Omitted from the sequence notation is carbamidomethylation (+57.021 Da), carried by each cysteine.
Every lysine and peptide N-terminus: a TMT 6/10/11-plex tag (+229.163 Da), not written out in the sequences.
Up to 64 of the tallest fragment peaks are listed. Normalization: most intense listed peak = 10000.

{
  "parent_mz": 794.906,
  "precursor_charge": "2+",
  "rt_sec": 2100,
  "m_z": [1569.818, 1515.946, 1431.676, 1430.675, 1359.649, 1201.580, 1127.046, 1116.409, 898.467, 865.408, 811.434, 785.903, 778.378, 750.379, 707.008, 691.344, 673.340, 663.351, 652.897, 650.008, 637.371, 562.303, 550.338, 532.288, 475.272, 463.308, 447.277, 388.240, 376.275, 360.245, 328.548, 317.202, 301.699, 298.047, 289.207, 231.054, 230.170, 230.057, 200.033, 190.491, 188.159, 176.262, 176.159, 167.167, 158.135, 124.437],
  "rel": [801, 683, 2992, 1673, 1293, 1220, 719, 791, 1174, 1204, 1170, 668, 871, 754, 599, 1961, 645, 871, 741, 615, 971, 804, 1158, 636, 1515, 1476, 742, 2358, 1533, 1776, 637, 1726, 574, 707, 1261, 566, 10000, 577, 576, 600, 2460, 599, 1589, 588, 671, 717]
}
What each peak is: 230.170 (intact tag), 289.207 (a1), 317.202 (b1), 360.245 (a2), 376.275 (y1), 388.240 (b2), 447.277 (a3), 463.308 (y2), 475.272 (b3), 550.338 (y3), 562.303 (b4), 637.371 (y4), 663.351 (a5), 673.340 (b5-18), 691.344 (b5), 750.379 (a6), 778.378 (b6), 785.903 (precursor-18^2), 811.434 (y6), 865.408 (b7), 898.467 (y7), 1201.580 (y10)
What it could be:
* SASSESSSSSSK (prob. 99%)
Chemical formula: C57[13C]8H111N15[15N]2O28; Intensity explained: 62%; Protein match: Transcription initiation factor IIE subunit beta (GTF2E2, P29084); Protein's organism: Homo sapiens; Stretches of unproven order: none

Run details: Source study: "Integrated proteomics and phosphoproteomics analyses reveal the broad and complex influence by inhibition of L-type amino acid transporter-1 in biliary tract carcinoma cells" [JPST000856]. The specimen is from Homo sapiens. Conditions of this sample: strain: KKU-213; material: biliary tract cancer cells; extract: whole proteome. Peptides were generated by digestion with trypsin. The instrument used was Q Exactive.